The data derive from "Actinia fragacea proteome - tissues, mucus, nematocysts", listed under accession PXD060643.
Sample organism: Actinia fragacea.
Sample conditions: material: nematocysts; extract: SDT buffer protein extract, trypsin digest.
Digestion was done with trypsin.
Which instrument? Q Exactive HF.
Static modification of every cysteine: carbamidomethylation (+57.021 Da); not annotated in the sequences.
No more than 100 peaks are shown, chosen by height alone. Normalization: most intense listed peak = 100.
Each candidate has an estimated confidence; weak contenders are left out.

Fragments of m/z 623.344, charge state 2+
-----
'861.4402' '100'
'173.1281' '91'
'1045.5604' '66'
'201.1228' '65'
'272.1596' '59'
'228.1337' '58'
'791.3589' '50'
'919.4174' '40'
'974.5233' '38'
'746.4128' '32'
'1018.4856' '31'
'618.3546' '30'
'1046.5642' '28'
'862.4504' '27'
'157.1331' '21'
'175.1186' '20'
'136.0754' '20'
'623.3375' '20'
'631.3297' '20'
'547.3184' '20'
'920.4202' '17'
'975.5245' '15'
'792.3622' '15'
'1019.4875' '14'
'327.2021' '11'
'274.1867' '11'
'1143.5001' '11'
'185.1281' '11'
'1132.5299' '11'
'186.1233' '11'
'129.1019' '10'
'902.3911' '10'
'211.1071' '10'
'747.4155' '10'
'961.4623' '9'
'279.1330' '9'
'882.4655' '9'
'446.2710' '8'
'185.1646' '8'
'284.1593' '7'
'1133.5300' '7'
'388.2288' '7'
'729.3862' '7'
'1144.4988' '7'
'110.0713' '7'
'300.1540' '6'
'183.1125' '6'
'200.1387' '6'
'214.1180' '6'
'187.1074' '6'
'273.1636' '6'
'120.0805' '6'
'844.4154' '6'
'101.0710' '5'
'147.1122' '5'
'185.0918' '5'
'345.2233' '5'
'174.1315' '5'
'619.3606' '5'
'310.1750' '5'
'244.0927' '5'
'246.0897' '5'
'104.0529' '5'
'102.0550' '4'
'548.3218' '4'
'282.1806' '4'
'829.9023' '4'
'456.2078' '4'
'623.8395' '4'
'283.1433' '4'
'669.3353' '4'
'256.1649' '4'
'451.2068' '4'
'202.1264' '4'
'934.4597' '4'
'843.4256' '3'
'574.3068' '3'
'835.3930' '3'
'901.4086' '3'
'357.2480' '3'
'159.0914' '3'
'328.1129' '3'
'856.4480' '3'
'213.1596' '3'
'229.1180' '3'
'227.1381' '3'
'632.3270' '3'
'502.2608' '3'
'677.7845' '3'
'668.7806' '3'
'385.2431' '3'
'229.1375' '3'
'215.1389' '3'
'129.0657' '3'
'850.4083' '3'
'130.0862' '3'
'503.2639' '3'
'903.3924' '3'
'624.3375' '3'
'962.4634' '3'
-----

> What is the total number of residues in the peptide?
Peptide length = 12 residues.

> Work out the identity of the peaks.
175.12 (y1 +R), 345.22 (y3 +GL), 446.27 (y4 +T), 547.32 (y5 +T), 618.35 (y6 +A), 746.41 (y7 +Q), 861.44 (y8 +D), 974.52 (y9 +I), 1045.56 (y10 +A), 201.12 (b2 +SI), 272.16 (b3 +A), 385.24 (b4 +I), 729.39 (y7-NH3), 843.43 (y8-H2O), 844.42 (y8-NH3), 183.11 (b2-H2O), 173.13 (a2), 357.25 (a4), 623.34 (precursor++), 157.13 (int. IA-CO), 185.13 (int. IA), 229.12 (int. ID), 244.09 (int. DQ), 300.15 (int. AID), 101.07 (imm Q), 174.13 (a2 iso1), 202.13 (b2 iso1), 273.16 (b3 iso1), 548.32 (y5 iso1), 619.36 (y6 iso1), 623.84 (precursor++ iso1), 624.34 (precursor++ iso2), 747.42 (y7 iso1), 862.45 (y8 iso1), 975.52 (y9 iso1), 1046.56 (y10 iso1)

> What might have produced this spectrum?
{"SIAIDQATTGLR": "99%"}